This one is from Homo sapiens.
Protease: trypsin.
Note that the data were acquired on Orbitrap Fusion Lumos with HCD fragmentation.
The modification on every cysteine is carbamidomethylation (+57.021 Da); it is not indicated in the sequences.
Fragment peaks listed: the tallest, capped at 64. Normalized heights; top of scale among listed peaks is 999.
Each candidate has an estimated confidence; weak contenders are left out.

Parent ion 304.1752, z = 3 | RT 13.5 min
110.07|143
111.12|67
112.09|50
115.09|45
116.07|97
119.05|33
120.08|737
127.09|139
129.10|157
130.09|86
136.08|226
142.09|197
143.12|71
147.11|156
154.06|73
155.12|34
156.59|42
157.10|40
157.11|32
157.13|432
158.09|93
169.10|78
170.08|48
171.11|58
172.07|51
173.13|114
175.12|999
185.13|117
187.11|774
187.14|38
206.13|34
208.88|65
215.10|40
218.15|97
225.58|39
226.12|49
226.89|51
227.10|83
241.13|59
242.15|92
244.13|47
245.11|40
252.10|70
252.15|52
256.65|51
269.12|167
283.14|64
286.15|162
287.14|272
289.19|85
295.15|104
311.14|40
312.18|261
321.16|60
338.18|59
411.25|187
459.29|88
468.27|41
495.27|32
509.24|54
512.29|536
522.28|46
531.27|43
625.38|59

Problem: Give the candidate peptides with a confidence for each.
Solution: DVALTVHR
Estimated probability: 99%

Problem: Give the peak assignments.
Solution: 175.12 -> y1+ | 312.18 -> y2+ | 156.59 -> y2++ | 411.25 -> y3+ | 206.13 -> y3++ | 512.29 -> y4+ | 256.65 -> y4++ | 625.38 -> y5+ | 215.10 -> b2+ | 157.11 -> y1-H2O+ | 158.09 -> y1-NH3+ | 295.15 -> y2-NH3+ | 495.27 -> y4-NH3+ | 187.11 -> a2+ | 338.18 -> int. TVH | 110.07 -> imm H | 112.09 -> imm R-NH3

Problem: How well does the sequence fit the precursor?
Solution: Error +0.6 ppm vs. calculated m/z 304.1750.

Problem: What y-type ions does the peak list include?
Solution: y1, y2, y3, y4 and y5.

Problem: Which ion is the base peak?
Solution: The ion at m/z 175.12 is y1+, corresponding to the last residue (R), charge 1+.

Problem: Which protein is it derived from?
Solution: Transmembrane protein 237 (TMEM237, Q96Q45), residues 216 to 223.